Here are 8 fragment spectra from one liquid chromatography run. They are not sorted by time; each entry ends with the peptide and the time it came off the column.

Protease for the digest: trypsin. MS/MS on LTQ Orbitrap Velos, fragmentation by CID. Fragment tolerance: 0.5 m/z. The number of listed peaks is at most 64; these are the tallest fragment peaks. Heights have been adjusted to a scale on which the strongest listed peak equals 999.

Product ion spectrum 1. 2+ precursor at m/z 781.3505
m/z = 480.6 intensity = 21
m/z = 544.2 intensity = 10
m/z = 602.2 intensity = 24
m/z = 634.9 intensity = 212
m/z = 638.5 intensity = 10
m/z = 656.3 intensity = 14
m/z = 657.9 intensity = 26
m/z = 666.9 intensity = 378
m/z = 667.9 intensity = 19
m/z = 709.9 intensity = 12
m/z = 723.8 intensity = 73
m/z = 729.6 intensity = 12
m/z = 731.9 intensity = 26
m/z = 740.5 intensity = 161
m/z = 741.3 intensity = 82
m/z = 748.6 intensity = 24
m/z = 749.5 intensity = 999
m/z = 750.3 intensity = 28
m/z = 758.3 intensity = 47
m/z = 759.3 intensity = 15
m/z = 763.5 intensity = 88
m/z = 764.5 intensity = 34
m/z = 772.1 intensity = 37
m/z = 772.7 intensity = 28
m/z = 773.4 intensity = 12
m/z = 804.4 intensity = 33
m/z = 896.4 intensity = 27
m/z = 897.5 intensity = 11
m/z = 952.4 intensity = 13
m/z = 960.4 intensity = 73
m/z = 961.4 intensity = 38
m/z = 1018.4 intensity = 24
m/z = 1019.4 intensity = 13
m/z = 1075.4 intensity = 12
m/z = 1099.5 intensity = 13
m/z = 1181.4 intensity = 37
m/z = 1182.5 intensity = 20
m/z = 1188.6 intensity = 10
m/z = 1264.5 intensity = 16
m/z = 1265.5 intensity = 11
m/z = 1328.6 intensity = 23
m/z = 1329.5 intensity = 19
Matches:
1) NDGSLDRPYYM(ox)SK, 98%
Identified fragments: 666.9: y11++ | 960.4: y7 | 758.3: b7 | 961.4: y7 iso1 | 1181.4: b10 | 804.4: y6 | 657.9: y11-H2O++ | 602.2: b6 | 1018.4: b9 | 1328.6: b11 | 480.6: y7++ | 1182.5: b10 iso1 | 1329.5: b11 iso1 | 759.3: b7 iso1 | 1019.4: b9 iso1 | 544.2: y4
RT (min): 29.8

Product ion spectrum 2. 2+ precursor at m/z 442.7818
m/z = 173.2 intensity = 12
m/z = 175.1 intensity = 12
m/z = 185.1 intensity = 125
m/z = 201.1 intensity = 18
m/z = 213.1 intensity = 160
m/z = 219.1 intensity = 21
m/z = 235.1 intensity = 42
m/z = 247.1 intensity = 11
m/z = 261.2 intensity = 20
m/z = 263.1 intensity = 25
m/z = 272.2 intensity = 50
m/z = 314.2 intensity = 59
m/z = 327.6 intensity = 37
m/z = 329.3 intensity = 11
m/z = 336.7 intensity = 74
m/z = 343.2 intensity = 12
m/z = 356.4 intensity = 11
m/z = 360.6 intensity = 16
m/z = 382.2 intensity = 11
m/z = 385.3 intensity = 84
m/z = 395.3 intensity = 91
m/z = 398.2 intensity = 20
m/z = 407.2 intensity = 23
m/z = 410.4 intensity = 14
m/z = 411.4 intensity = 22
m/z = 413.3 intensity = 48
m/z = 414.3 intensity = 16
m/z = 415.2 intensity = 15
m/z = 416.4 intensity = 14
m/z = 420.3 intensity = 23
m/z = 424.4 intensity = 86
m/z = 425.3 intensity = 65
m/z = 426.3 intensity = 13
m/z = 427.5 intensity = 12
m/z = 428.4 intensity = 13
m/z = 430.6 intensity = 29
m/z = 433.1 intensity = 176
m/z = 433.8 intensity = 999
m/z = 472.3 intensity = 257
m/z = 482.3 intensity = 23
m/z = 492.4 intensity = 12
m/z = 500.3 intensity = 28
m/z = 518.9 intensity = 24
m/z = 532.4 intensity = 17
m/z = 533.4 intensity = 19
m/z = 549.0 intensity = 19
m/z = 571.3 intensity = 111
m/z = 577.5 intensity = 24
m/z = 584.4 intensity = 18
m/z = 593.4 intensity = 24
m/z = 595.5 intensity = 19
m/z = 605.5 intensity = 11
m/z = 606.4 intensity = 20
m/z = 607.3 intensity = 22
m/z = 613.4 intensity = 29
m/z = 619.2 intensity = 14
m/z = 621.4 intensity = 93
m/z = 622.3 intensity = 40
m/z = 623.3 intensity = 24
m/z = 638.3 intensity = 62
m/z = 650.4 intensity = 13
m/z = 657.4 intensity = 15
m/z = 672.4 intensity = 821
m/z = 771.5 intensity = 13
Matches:
1) LVTVSLPR, 99%
Identified fragments: 433.8: precursor-H2O++ | 672.4: y6 | 472.3: y4 | 213.1: b2 | 185.1: a2 | 571.3: y5 | 395.3: b4-H2O | 385.3: y3 | 336.7: y6++ | 314.2: b3 | 272.2: y2 | 413.3: b4 | 613.4: b6 | 500.3: b5 | 482.3: b5-H2O | 414.3: b4 iso1
RT (min): 43.0

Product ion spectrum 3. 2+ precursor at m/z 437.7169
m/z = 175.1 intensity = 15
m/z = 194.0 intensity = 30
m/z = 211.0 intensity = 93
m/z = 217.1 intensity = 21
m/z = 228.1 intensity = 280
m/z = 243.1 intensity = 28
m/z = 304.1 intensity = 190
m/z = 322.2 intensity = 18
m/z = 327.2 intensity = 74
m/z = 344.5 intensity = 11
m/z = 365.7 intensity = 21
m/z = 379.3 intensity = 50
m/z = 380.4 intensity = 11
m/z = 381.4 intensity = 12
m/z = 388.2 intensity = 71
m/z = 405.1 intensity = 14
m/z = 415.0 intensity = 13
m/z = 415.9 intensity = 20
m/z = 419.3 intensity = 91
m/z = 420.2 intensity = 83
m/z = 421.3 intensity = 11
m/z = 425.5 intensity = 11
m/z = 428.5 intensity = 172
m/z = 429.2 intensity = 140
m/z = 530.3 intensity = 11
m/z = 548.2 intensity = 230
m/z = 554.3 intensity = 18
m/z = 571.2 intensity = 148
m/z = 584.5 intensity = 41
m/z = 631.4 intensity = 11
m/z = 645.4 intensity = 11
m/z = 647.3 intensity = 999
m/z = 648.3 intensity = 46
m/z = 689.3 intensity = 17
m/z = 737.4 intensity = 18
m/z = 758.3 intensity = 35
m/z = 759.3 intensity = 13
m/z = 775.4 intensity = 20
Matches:
1) VQVEEDR, 95%
Identified fragments: 647.3: y5 | 228.1: b2 | 548.2: y4 | 428.5: precursor-H2O++ | 211.0: b2-NH3 | 419.3: y3 | 327.2: b3 | 388.2: y6++ | 379.3: y6-H2O++ | 648.3: y5 iso1 | 758.3: y6-NH3 | 775.4: y6 | 175.1: y1 | 759.3: y6-NH3 iso1
RT (min): 18.9

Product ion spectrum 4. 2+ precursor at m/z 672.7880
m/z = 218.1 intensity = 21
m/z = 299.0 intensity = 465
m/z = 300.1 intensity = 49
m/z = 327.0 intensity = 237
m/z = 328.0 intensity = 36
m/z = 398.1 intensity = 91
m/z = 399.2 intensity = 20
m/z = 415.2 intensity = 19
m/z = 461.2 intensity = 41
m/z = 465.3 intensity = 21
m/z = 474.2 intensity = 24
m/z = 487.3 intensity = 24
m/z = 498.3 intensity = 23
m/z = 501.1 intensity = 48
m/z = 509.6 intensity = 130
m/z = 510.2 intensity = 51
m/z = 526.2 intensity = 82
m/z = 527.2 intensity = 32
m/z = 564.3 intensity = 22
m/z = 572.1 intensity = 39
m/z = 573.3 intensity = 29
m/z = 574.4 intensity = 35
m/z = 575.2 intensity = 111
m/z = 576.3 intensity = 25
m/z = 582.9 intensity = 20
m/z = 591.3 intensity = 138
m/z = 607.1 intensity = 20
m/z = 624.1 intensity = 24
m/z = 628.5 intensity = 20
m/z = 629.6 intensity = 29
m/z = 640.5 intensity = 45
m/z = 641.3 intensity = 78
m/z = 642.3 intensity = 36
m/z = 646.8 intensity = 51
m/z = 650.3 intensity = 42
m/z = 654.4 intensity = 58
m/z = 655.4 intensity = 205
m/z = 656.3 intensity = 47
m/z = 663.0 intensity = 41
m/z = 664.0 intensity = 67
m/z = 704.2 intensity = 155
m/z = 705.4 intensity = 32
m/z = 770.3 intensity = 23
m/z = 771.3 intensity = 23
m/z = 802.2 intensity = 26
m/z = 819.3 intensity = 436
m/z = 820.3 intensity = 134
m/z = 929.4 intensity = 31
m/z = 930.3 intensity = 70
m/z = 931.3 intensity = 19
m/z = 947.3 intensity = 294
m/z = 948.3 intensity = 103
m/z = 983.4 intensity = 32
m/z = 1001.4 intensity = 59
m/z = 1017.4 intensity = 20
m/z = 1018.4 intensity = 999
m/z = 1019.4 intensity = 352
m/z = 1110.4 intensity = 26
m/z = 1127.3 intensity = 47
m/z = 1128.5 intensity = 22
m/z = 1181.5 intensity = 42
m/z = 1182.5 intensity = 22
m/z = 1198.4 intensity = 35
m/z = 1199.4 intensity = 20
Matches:
1) YYAQDENNEAK, 99%
Identified fragments: 1018.4: y9 | 299.0: a2 | 819.3: y7 | 1019.4: y9 iso1 | 947.3: y8 | 327.0: b2 | 704.2: y6 | 591.3: y10++ | 820.3: y7 iso1 | 509.6: y9++ | 575.2: y5 | 948.3: y8 iso1 | 398.1: b3 | 526.2: b4 | 641.3: b5 | 930.3: y8-NH3 | 1001.4: y9-NH3 | 1127.3: b9 | 1181.5: y10 | 461.2: y4 | 642.3: b5 iso1 | 1198.4: b10 | 527.2: b4 iso1 | 705.4: y6 iso1 | 929.4: y8-H2O | 1110.4: b9-NH3 | 802.2: y7-NH3 | 576.3: y5 iso1 | 474.2: y8++ | 624.1: b5-NH3 | 498.3: a4 | 770.3: b6 | 1128.5: b9 iso1 | 1182.5: y10 iso1 | 218.1: y2 | 1199.4: b10 iso1 | 399.2: b3 iso1 | 931.3: y8-NH3 iso1
RT (min): 20.9

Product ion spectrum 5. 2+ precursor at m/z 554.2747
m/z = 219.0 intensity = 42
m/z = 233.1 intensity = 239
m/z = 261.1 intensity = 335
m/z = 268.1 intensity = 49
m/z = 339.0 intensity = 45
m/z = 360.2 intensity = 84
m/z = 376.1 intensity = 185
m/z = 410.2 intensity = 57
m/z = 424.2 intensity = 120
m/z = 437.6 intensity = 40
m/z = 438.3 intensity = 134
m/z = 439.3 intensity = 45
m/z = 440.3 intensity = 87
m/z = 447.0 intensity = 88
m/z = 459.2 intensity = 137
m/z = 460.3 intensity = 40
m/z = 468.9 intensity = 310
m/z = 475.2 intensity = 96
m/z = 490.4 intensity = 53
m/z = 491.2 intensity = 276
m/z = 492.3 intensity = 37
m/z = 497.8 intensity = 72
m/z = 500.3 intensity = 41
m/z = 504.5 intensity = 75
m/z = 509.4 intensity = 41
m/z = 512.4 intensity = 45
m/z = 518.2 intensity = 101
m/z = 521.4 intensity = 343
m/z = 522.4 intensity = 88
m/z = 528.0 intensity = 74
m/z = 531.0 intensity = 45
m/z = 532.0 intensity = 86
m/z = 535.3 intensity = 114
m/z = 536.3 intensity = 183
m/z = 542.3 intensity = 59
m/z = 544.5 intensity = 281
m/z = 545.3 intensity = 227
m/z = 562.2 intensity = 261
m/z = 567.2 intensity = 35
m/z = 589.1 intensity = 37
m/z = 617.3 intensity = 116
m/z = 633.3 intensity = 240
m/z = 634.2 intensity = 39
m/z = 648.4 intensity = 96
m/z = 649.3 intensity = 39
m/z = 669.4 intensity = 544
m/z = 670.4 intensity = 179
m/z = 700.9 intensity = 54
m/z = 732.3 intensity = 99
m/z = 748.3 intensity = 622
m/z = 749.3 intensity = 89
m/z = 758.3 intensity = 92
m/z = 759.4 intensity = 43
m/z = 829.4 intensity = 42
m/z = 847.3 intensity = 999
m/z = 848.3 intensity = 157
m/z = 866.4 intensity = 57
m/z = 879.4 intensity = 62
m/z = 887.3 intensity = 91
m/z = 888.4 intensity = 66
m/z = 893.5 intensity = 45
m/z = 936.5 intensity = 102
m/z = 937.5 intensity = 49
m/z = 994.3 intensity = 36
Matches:
1) LFVDAADGSGR, 99%
Identified fragments: 847.3: y9 | 748.3: y8 | 261.1: b2 | 491.2: y5 | 562.2: y6 | 633.3: y7 | 233.1: a2 | 376.1: y4 | 848.3: y9 iso1 | 424.2: y9++ | 617.3: b6 | 518.2: a5 | 732.3: b7 | 475.2: b4 | 749.3: y8 iso1 | 360.2: b3 | 497.8: y10++ | 829.4: y9-H2O | 634.2: y7 iso1 | 492.3: y5 iso1 | 994.3: y10
RT (min): 43.2

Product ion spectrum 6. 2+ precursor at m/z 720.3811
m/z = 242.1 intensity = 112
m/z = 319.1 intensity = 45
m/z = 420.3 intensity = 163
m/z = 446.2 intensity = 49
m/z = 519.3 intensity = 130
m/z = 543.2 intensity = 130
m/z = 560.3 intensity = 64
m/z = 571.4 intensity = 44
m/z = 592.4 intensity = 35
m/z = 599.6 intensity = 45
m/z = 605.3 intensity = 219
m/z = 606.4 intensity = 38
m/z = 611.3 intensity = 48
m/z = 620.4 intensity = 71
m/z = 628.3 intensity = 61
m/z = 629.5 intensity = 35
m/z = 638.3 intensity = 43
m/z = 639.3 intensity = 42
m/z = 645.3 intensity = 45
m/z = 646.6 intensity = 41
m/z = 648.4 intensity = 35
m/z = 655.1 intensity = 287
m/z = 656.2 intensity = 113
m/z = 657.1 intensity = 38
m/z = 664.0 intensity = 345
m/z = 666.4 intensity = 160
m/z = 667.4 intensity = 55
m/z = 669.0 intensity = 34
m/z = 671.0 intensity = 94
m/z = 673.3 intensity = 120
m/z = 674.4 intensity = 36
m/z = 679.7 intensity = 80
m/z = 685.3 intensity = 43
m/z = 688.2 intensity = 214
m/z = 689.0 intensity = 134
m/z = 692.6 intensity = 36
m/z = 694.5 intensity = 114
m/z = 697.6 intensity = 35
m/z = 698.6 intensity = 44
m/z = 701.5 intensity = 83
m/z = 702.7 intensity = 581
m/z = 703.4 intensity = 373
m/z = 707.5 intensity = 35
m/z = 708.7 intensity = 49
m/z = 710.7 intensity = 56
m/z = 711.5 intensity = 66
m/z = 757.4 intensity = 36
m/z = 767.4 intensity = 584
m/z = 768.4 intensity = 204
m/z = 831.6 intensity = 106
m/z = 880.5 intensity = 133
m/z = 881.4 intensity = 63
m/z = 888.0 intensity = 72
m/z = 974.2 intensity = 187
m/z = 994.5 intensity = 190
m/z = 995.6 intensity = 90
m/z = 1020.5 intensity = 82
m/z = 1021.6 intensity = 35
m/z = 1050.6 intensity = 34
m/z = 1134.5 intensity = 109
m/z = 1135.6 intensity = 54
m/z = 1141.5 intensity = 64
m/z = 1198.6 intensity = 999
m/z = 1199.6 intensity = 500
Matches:
1) IQGM(ox)NITFVTTAK, 99%
Identified fragments: 1198.6: y11 | 767.4: y7 | 1199.6: y11 iso1 | 664.0: y12++ | 768.4: y7 iso1 | 994.5: y9 | 420.3: y4 | 666.4: y6 | 880.5: y8 | 519.3: y5 | 543.2: b5-NH3 | 673.3: b6 | 242.1: b2 | 995.6: y9 iso1 | 1020.5: b9 | 711.5: precursor-H2O++ | 1141.5: y10 | 560.3: b5 | 881.4: y8 iso1 | 667.4: y6 iso1 | 446.2: b4 | 645.3: a6 | 319.1: y3 | 571.4: y10++ | 674.4: b6 iso1 | 757.4: b7-NH3 | 648.4: y6-H2O | 1021.6: b9 iso1
RT (min): 43.0

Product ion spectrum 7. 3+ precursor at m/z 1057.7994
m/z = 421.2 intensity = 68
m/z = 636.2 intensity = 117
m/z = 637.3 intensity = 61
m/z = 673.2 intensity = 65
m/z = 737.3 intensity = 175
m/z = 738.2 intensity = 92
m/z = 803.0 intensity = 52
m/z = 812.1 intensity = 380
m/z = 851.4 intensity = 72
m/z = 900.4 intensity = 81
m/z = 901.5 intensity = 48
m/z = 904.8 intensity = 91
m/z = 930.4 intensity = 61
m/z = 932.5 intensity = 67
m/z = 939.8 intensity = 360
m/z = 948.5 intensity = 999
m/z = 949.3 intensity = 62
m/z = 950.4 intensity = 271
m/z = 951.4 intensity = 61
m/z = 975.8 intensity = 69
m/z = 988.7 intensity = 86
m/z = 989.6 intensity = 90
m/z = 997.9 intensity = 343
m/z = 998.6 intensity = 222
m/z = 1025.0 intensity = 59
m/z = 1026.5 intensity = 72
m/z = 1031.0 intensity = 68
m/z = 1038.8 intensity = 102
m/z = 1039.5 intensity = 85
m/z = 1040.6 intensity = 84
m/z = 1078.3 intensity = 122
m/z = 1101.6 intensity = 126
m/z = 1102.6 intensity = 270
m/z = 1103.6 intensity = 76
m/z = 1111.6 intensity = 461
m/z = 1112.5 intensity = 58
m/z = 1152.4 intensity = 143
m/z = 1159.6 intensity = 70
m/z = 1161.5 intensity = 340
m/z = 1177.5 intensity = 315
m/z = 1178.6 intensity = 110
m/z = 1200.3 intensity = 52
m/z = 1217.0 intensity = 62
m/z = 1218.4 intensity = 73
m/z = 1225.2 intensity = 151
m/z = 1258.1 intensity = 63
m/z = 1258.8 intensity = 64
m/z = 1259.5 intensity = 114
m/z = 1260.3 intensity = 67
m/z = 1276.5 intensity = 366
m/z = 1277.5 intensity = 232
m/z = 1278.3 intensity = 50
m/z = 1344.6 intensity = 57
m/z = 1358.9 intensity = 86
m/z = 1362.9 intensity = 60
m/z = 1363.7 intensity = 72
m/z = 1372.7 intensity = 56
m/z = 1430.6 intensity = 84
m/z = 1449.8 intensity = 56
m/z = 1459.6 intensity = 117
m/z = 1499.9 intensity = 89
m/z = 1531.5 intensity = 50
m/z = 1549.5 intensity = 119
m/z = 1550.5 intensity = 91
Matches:
1) IDDDTYQVQVVSWYDNENSYTSQM(ox)VR, 99%
Identified fragments: 948.5: y15++ | 1111.6: y18++ | 812.1: y13++ | 1276.5: b11 | 997.9: y16++ | 1161.5: y19++ | 1177.5: b10 | 950.4: b8 | 1102.6: y18-H2O++ | 1277.5: b11 iso1 | 737.3: y6 | 1225.2: y20++ | 1152.4: y19-NH3++ or y19-H2O++ | 1101.6: y9 | 1078.3: b9 | 1549.5: b13 | 1459.6: y12 | 636.2: y5 | 1259.5: b11-NH3 or b21-H2O++ | 1178.6: b10 iso1 | 738.2: y6 iso1 | 904.8: y14++ | 1550.5: b13 iso1 | 900.4: y7 | 1363.7: b12 | 421.2: y3 | 951.4: b8 iso1 | 637.3: y5 iso1 | 1344.6: y11 | 901.5: y7 iso1
RT (min): 73.3

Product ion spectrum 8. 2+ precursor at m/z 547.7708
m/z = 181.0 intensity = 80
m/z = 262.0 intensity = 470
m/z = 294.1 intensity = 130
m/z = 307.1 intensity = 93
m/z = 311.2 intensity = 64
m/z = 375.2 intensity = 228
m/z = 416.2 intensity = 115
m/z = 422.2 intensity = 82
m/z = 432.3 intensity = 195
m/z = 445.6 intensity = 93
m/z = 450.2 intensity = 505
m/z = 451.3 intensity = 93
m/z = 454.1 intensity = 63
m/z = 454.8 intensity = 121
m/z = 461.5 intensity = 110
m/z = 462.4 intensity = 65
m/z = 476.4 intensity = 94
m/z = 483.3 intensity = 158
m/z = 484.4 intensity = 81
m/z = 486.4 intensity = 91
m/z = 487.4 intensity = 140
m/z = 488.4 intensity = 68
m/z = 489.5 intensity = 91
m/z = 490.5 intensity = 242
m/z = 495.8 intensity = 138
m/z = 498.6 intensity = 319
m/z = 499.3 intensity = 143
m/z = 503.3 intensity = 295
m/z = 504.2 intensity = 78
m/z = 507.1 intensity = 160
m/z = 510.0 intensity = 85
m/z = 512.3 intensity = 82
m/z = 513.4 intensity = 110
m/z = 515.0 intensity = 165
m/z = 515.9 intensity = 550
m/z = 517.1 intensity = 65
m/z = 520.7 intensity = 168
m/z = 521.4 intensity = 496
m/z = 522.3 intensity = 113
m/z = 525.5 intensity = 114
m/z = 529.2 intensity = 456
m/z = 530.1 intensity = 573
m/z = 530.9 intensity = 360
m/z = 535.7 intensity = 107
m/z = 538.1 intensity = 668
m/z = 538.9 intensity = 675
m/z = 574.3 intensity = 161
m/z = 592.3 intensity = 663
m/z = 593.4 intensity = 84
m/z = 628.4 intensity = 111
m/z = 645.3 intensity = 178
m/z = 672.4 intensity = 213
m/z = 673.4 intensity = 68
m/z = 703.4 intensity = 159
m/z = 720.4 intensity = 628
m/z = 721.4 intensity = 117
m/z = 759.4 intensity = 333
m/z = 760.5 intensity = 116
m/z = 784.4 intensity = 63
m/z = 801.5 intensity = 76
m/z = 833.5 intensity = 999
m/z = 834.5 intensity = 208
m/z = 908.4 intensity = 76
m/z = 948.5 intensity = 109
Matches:
1) NM(ox)LQAAGVM(ox)K, 99%
Identified fragments: 833.5: y8 | 538.9: precursor-H2O++ | 592.3: y6 | 720.4: y7 | 450.2: y4 | 521.4: y5 | 262.0: b2 | 503.3: b4 | 375.2: b3 | 834.5: y8 iso1 | 432.3: y4-H2O | 645.3: b6 | 574.3: b5 | 703.4: y7-NH3 | 294.1: y2 | 721.4: y7 iso1 | 522.3: y5 iso1 | 628.4: b6-NH3 | 948.5: b9 | 451.3: y4 iso1 | 593.4: y6 iso1 | 801.5: b8 | 784.4: b8-NH3
RT (min): 22.5